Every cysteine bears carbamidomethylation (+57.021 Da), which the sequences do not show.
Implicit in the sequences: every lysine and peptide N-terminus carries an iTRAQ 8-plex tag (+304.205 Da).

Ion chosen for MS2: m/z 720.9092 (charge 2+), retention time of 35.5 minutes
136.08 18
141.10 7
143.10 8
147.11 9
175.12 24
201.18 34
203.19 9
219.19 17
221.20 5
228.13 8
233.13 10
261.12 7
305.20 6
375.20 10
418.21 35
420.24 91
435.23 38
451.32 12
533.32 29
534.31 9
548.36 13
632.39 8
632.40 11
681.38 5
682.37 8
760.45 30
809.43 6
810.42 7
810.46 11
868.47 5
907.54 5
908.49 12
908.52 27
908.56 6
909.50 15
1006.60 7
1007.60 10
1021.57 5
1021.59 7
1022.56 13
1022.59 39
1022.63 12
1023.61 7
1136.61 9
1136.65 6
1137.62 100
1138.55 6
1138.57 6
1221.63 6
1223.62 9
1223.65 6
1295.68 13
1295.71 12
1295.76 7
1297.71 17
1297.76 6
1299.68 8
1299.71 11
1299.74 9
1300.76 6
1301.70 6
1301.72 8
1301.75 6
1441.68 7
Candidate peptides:
* DIVQFVPYR [firm]
Modified residues: only the fixed ones | Molecular formula: C61[13C]7H105N16[15N]O17 | Calculated mass: 1439.8080 Da | Explained intensity: 36% | Neutral mass: 1439.804 Da
Annotation:
| m/z | ion |
|---|---|
| 175.12 | y1 +R |
| 435.23 | y3 +PY |
| 534.31 | y4 +V |
| 681.38 | y5 +F |
| 809.43 | y6 +Q |
| 908.49 | y7 +V |
| 1021.59 | y8 +I |
| 420.24 | b1 +D |
| 533.32 | b2 +I |
| 632.39 | b3 +V |
| 760.45 | b4 +Q |
| 1006.60 | b6 +FV |
| 418.21 | y3-NH3 |
| 375.20 | int(VQF) |
| 136.08 | imm Y |

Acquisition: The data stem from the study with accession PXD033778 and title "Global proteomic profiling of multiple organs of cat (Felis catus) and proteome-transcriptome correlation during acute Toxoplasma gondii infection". The origin of the sample is Felis catus. Recorded for this sample: time: 7 days post-infection. Proteolysis was carried out with trypsin. These spectra were measured on TripleTOF 5600.